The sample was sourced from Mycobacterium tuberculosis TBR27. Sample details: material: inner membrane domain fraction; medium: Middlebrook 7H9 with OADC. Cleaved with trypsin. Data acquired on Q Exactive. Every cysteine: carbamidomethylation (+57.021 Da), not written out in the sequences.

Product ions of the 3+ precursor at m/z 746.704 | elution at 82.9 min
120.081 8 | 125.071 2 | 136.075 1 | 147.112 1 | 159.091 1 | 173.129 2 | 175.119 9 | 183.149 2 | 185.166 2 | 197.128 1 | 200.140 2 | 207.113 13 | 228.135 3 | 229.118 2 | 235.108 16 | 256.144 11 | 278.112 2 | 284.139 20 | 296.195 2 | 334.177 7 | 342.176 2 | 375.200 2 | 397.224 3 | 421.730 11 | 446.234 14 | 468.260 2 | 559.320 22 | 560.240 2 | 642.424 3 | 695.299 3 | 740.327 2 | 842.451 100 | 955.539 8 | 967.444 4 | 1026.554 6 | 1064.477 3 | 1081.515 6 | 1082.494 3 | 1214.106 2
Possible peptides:
#1 SFVENYNLNMAIPWIAAER: near certain, 99%
Modified residues: none; Formula: C102H152N26O29S; Calculated monoisotopic mass: 2237.0939 Da; Bond coverage: 12 of 18; Source protein: Biotin-dependent long chain acyl-coenzyme A carboxylase beta4 subunit (accD4, O53578); Position in protein: 463-481; Taxon: Mycobacterium tuberculosis; Measured neutral mass: 2237.090 Da; Order not fixed by the main ion series: S1-F2, E4-Y6, N7-L8, P13-W14, A17-E18
Fragment ions:
m/z 120.081: F immonium
m/z 136.075: Y immonium
m/z 159.091: W immonium
m/z 175.119: y1+
m/z 200.140: internal NL-CO
m/z 207.113: a2+
m/z 228.135: internal NL
m/z 229.118: internal VE
m/z 235.108: b2+
m/z 256.144: internal PW-CO
m/z 278.112: internal NY
m/z 284.139: internal PW
m/z 334.177: b3+
m/z 342.176: internal NLN
m/z 375.200: y3+
m/z 397.224: internal IPW
m/z 421.730: y7++
m/z 446.234: y4+
m/z 468.260: internal AIPW
m/z 559.320: y5+
m/z 560.240: b5-NH3+
m/z 740.327: b6+
m/z 842.451: y7+
m/z 955.539: y8+
m/z 967.444: b8+
m/z 1026.554: y9+
m/z 1064.477: b9-NH3+
m/z 1081.515: b9+